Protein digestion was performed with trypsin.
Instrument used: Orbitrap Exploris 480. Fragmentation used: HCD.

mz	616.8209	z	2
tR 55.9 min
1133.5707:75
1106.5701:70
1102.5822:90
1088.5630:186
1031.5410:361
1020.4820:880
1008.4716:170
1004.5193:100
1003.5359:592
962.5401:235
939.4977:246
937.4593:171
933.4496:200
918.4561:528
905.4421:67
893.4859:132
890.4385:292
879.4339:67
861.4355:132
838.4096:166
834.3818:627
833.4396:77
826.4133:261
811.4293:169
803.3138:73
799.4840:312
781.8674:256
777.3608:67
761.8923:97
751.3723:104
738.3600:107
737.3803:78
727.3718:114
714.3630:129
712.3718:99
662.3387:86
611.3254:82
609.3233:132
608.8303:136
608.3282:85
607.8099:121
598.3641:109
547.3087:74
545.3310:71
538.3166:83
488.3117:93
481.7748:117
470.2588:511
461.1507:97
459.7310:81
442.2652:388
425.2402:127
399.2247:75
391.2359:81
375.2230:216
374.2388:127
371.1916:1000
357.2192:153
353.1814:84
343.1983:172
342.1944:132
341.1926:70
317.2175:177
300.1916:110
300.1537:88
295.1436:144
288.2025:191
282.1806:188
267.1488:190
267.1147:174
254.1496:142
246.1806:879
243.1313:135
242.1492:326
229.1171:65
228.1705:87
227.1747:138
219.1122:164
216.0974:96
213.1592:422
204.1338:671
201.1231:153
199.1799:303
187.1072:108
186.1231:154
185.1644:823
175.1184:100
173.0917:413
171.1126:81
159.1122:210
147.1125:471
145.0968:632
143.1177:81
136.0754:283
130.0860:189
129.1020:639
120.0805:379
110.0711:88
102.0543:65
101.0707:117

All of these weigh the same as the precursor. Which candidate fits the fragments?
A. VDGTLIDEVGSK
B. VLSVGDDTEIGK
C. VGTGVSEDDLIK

Option: B; peptide: VLSVGDDTEIGK. Tally of matched b and y ions: 3 for A, 12 for B and 3 for C.

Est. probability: 99%
Fragment annotation:
102.0543 E immonium
129.1020 y1-H2O
130.0860 y1-NH3
147.1125 y1
185.1644 a2
186.1231 y2-H2O
187.1072 y2-NH3
204.1338 y2
213.1592 b2
282.1806 b3-H2O
300.1537 internal-EIG
300.1916 b3
317.2175 y3
461.1507 internal-DDTE
547.3087 y5
607.8099 prec-H2O^2
662.3387 y6
777.3608 y7
834.3818 y8
933.4496 y9
1020.4820 y10
1133.5707 y11